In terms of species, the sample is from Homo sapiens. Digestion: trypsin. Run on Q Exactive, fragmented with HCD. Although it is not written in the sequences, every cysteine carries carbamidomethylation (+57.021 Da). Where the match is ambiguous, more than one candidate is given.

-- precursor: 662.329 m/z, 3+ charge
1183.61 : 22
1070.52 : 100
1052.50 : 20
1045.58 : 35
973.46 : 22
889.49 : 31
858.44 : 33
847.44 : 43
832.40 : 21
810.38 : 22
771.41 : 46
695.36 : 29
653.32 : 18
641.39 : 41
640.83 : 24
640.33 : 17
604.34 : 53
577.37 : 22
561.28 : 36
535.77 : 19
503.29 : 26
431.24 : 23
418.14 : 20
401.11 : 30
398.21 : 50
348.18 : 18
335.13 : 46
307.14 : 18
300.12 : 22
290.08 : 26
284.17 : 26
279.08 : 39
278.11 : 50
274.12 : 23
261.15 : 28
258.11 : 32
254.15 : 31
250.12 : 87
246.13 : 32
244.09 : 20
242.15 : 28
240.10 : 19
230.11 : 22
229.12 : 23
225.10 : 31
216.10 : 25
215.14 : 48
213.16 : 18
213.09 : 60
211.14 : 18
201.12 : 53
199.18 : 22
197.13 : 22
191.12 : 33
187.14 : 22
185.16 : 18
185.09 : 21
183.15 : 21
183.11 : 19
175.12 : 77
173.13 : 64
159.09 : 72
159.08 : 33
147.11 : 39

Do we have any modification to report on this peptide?
No, there is none to report.

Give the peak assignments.
y(1)+ +K 147.11, y(2)+ +N 261.15, y(3)+ +H 398.21, y(4)+ +Y 561.28, y(6)+ +PL 771.41, y(7)+ +S 858.44, y(9)+ +PD 1070.52, y(9)++ 535.77, y(10)+ +L 1183.61, b(2)+ +AS 159.08, y(9)-H2O+ 1052.50, b(3)-H2O+ 254.15, int PDS 300.12, int QEC 418.14

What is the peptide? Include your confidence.
ASIQECILPDSPLYHNK, 99%

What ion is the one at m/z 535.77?
m/z 535.77 is identified as y(9)++, representing the last 9 residues (PDSPLYHNK), charge 2+.

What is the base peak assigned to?
The peak at m/z 1070.52 comes from y(9)+, that is, the last 9 residues (PDSPLYHNK), charge 1+.

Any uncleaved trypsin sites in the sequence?
Missed cleavages: none.

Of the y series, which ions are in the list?
y1, y2, y3, y4, y6, y7, y9 and y10.